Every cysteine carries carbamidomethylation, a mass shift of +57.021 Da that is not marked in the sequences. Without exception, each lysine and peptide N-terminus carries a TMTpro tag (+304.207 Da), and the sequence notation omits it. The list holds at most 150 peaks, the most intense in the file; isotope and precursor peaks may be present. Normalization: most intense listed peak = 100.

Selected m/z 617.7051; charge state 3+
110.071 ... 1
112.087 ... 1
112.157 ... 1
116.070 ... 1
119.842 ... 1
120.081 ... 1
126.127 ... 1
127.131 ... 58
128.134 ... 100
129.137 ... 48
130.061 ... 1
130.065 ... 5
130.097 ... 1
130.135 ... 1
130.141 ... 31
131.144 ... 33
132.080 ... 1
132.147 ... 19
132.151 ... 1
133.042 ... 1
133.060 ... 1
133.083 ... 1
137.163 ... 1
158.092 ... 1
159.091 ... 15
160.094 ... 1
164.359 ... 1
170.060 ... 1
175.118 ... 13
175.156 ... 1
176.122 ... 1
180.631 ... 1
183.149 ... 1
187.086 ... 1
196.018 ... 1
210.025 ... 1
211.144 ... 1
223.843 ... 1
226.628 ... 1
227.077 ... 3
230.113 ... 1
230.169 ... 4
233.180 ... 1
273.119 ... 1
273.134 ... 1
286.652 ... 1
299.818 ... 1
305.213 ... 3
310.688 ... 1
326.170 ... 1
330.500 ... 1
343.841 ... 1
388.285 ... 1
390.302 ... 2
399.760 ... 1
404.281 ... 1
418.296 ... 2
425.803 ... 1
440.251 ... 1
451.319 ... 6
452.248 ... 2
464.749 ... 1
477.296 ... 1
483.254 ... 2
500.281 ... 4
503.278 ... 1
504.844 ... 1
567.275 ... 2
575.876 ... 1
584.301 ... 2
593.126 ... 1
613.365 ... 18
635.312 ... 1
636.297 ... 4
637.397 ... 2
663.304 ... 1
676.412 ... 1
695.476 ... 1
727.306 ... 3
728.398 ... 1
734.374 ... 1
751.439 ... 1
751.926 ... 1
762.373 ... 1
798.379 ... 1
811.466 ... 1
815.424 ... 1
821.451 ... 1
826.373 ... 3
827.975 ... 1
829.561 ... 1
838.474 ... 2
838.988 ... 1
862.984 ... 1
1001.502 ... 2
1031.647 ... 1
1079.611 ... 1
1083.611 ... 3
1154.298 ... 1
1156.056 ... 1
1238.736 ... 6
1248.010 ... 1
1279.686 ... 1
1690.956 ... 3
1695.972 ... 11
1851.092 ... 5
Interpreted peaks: reporter ion at 128.134 | reporter ion at 127.131 | reporter ion at 129.137 | reporter ion at 131.144 | reporter ion at 130.141 | reporter ion at 132.147 | y5 at 613.365 | imm(W) at 159.091 | y1 at 175.118 | b5 at 1238.736 | parent at 1851.092 | y4 at 500.281 | tag ion at 305.213 | b1 at 418.296 | y4-NH3 at 483.254 | y8 at 1001.502 | a1 at 390.302 | internal KWSD at 821.451 | internal LP-CO at 183.149 | y2-NH3 at 273.119 | imm(W) iso1 at 160.094 | y7 at 815.424 | y1-NH3 at 158.092 | y6 at 728.398 | reporter ion at 126.127 | b6^2 at 676.412 | b2^2 at 425.803 | internal DLP at 326.170 | internal LP at 211.144 | y1 iso1 at 176.122 | reporter ion at 130.135 | b9^2 at 838.988 | imm(R-NH3) at 112.087 | reporter ion at 132.151
Proposed peptide: IKWSDLPLDR (prob. 99%)
Error: +1.3 ppm | Matched intensity: 82% | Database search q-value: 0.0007 | Observed mass: 1850.093 Da | Stretches of unproven order: P7-D9

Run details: Proteins were cut into peptides with trypsin. What were the spectra measured on? Orbitrap Exploris 480. Multiply charged fragments may be listed at their singly charged m/z, since the data were charge-deconvoluted.